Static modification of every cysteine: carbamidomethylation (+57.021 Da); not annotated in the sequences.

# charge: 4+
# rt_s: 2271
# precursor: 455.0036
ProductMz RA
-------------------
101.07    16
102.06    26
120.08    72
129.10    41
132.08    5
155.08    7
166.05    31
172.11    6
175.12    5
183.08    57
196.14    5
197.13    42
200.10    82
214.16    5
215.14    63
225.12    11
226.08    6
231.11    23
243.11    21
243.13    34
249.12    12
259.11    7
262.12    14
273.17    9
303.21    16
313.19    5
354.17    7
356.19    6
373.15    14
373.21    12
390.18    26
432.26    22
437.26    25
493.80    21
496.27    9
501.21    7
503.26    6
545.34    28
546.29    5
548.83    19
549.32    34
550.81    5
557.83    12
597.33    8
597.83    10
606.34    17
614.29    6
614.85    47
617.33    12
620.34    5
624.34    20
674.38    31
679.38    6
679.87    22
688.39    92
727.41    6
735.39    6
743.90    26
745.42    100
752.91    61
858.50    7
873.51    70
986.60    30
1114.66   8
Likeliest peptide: AQLEFNQIKAEIERK - 0.99
Modifications: none
Bond coverage: 12 of 14
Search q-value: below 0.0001
Neutral mass: 1815.985 Da
Order not fixed by the main ion series: A1-Q2, R14-K15
Peaks accounted for:
ion	m/z
Imm-Q	101.07
Imm-E	102.06
Imm-F	120.08
y1-H2O	129.10
a2	172.11
b2-NH3	183.08
b2	200.10
int(LE-CO)	215.14
int(LE-H2O)	225.12
int(NQ)	243.11
int(LE)	243.13
int(FN)	262.12
y4^2	273.17
y2	303.21
b3	313.19
int(NQI)	356.19
y6^2	373.21
int(FNQ)	390.18
y3	432.26
y7^2	437.26
y8^2	493.80
int(FNQI)	503.26
y4	545.34
y9-H2O^2	548.83
y9-NH3^2	549.32
y9^2	557.83
y10-NH3^2	606.34
y10^2	614.85
y5	674.38
y11-H2O^2	679.38
y11-NH3^2	679.87
y11^2	688.39
y6-H2O	727.41
y12-H2O^2	743.90
y6	745.42
y12^2	752.91
y7	873.51
y8	986.60
y9	1114.66

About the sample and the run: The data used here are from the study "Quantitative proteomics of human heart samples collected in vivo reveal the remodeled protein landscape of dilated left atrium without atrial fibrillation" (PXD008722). Origin (species): Homo sapiens. Proteolysis: trypsin. Measured on Q Exactive (HCD).